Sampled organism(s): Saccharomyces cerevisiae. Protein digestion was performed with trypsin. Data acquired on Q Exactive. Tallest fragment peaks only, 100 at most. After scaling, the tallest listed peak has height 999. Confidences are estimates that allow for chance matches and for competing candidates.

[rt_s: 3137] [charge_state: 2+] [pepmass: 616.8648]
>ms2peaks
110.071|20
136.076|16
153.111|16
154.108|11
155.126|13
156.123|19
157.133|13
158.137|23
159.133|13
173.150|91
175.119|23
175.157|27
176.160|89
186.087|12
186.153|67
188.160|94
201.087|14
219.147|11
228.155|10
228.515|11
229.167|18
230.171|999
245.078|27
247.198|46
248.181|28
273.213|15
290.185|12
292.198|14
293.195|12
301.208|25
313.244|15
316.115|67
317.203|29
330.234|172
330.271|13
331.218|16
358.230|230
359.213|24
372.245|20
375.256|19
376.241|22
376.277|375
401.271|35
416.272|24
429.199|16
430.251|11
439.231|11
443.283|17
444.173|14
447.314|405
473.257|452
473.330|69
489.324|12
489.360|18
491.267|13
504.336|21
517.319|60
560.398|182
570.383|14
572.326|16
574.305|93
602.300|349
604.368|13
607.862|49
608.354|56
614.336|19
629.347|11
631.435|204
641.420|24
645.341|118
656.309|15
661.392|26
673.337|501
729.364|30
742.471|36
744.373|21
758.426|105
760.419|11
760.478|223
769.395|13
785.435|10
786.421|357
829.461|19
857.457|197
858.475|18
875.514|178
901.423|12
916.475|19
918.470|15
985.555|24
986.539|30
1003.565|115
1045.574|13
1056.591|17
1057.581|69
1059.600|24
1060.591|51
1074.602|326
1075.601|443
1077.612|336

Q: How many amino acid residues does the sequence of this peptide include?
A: It has 7 residues.

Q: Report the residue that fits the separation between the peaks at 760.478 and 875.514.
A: Observed 115.036, residue mass 115.027, matched to aspartate (D).

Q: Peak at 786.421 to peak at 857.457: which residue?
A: The gap comes to 71.036. The residue that fits is alanine (A), residue mass 71.037.

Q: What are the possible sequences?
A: (tmt)-QDEAIAK(tmt)
Confidence: secure

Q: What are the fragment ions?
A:
m/z 201.087: int. EA
m/z 230.171: intact tag
m/z 245.078: int. DE
m/z 316.115: int. DEA
m/z 330.234: a_1
m/z 358.230: b_1
m/z 376.277: y_1
m/z 429.199: int. DEAI
m/z 447.314: y_2
m/z 473.257: b_2
m/z 560.398: y_3
m/z 574.305: a_3
m/z 602.300: b_3
m/z 607.862: parent-H2O^2
m/z 608.354: parent-NH3^2
m/z 631.435: y_4
m/z 645.341: a_4
m/z 656.309: b_4-NH3
m/z 673.337: b_4
m/z 742.471: y_5-H2O
m/z 758.426: a_5
m/z 760.478: y_5
m/z 769.395: b_5-NH3
m/z 786.421: b_5
m/z 829.461: a_6
m/z 857.457: b_6
m/z 858.475: y_6-NH3
m/z 875.514: y_6

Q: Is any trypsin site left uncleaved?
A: None present.